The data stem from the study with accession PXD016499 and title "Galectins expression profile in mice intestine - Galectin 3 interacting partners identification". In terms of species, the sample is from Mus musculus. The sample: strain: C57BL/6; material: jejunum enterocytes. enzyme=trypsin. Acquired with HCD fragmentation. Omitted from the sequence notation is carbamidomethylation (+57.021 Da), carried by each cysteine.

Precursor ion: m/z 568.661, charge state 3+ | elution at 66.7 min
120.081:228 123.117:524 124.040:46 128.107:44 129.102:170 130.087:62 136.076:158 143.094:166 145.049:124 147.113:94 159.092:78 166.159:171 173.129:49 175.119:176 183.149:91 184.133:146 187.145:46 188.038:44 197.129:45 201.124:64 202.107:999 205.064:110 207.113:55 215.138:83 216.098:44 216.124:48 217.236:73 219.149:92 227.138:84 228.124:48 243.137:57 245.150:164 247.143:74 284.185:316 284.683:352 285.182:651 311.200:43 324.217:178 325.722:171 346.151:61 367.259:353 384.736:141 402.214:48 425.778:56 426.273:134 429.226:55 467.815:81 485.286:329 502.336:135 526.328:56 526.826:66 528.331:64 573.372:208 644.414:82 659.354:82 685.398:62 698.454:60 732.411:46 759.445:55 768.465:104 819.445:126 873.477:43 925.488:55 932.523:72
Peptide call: LEKLFVTNDAATILR - probable
Formula: C77H130N20O23
Theoretical neutral mass: 1702.9618 Da
Matched intensity: 12%
Backbone bonds with an ion: 7 of 14
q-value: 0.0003
Residues whose order the peaks leave open: L1-E2, K3-T7, T12-L14
Identified fragments: 120.081 (Imm-F), 175.119 (y1), 215.138 (a2), 243.137 (b2), 502.336 (y4), 573.372 (y5), 644.414 (y6), 759.445 (y7), 873.477 (y8)